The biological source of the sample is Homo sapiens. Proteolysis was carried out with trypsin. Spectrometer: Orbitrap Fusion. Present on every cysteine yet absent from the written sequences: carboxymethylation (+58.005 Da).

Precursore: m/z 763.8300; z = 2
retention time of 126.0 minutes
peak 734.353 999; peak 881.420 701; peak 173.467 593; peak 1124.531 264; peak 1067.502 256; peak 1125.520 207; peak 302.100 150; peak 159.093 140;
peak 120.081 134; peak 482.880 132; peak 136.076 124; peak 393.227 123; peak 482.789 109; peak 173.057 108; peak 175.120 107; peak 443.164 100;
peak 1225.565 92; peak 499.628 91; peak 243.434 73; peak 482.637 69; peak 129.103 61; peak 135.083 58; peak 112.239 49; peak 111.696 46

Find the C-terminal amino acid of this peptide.
Arginine, written R.

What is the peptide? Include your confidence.
DGETGWFPEDFAR
Confidence in the match: very high

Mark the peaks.
175.120 (y1) | 393.227 (y3) | 734.353 (y6) | 881.420 (y7) | 1067.502 (y8) | 1124.531 (y9) | 1225.565 (y10) | 173.057 (b2) | 302.100 (b3) | 120.081 (imm. F) | 159.093 (imm. W)

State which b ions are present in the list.
b2 and b3.